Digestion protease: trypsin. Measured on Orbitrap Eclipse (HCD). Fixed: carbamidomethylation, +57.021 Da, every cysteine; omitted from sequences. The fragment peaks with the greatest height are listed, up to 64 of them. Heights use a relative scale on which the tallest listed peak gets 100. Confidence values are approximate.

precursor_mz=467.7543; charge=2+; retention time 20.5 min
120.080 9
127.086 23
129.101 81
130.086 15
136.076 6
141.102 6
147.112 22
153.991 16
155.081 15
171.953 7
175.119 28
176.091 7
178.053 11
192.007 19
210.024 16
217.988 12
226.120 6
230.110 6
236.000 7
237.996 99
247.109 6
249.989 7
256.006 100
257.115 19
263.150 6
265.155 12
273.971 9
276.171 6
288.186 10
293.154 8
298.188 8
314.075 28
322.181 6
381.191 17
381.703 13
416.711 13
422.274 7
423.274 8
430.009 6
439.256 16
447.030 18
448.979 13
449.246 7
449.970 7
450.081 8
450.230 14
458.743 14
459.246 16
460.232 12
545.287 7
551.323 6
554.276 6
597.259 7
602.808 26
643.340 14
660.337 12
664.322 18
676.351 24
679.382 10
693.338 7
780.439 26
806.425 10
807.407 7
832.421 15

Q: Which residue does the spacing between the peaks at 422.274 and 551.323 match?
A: Peak-to-peak difference 129.049; matches glutamate (E), residue mass 129.043.

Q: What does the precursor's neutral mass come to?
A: Neutral mass = 2 × (m/z − 1.00728) = 933.494 Da.

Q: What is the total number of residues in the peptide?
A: Residues: 8.

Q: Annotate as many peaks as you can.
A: 147.112: y1 +K; 422.274: y3 +FK; 551.323: y4 +E; 679.382: y5 +Q; 780.439: y6 +T; 155.081: b2 +GP; 129.101: y1-H2O; 130.086: y1-NH3; 381.703: y6-H2O^2+; 127.086: a2; 458.743: precursor-H2O^2+; 459.246: precursor-NH3^2+; 120.080: immonium F

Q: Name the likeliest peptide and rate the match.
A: GPTQEFKK, 0.99